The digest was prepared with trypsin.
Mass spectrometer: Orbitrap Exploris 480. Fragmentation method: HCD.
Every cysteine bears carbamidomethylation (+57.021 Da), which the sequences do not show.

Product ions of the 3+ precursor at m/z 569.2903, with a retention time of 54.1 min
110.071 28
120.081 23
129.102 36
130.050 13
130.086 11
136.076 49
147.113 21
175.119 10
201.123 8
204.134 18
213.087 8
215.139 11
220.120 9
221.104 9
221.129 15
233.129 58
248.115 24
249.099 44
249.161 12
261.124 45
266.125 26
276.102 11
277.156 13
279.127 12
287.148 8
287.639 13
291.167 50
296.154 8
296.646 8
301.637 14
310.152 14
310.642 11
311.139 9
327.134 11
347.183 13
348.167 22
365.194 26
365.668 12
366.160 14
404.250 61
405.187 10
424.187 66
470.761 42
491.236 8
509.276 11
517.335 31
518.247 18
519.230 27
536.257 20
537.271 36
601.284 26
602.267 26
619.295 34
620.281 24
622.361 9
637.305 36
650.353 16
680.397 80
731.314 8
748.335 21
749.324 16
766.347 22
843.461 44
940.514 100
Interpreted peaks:
y1: 147.113
y2: 204.134
y3: 291.167
y4: 404.250
y5: 517.335
y6: 680.397
y7: 843.461
y8: 940.514
y8²⁺: 470.761
b2: 266.125
b3: 365.194
b5: 536.257
b6: 637.305
b7: 766.347
y1-H2O: 129.102
y1-NH3: 130.086
b2-H2O: 248.115
b2-NH3: 249.099
b3-H2O: 347.183
b3-NH3: 348.167
b4-NH3: 405.187
b5-H2O: 518.247
b5-NH3: 519.230
b6-H2O: 619.295
b6-NH3: 620.281
b6-H2O²⁺: 310.152
b6-NH3²⁺: 310.642
b7-H2O: 748.335
b7-NH3: 749.324
internal LS: 201.123
internal PY-CO: 233.129
internal YI-CO: 249.161
internal PY: 261.124
internal YI: 277.156
internal YY: 327.134
internal PYY: 424.187
internal PYYI: 537.271
internal PYYIL: 650.353
Imm-H: 110.071
Imm-Y: 136.076
Possible identities:
1. QHVGNTEPYYILSGK 0.99
PTMs: none
Formula: C77H116N20O24
Share of listed intensity explained: 81%
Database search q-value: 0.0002
Specificity: one end was not made by the enzyme
Order taken from the database: Q1-H2, G4-N5